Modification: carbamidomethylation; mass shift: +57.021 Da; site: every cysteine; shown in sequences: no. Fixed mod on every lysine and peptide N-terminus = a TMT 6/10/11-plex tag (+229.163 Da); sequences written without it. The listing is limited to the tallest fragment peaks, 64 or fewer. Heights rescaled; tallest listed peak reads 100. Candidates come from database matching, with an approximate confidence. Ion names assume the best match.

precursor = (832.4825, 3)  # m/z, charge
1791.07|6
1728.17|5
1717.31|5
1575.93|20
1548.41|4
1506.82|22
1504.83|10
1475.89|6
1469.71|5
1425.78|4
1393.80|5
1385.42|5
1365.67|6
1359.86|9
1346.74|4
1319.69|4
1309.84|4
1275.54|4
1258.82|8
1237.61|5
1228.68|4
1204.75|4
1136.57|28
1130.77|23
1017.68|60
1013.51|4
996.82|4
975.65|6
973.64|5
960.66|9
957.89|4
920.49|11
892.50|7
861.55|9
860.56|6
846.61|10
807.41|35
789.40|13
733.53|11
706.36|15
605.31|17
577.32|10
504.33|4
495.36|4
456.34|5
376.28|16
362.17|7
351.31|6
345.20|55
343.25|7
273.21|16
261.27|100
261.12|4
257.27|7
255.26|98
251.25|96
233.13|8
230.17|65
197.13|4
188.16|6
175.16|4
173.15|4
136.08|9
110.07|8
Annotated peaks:
376.28,y1
733.53,y2
846.61,y3
960.66,y4
1017.68,y5
1130.77,y6
1258.82,y7
1359.86,y8
1575.93,y10
345.20,b1
605.31,b3
706.36,b4
807.41,b5
920.49,b6
1136.57,b8
1237.61,b9
1365.67,b10
789.40,b5-H2O
577.32,a3
892.50,a6
362.17,internal-PYT
136.08,imm. Y
230.17,tag ion
Sequence: DPYTTLTDTQIGNLKK
Reliability: almost certain
Close rivals: -
Calculated mass: 2494.4251 Da; Mass error: +0.2 ppm; Bonds covered: 13 of 15; Source protein: Uncharacterized protein (MGAL_10B091031, A0A8B6BW23); Location: 17-32; Precursor neutral mass: 2494.426 Da

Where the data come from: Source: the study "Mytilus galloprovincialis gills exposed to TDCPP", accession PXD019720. Derived from Mytilus galloprovincialis. Digestion of the proteins employed trypsin. Mass spectrometer: LTQ Orbitrap Elite.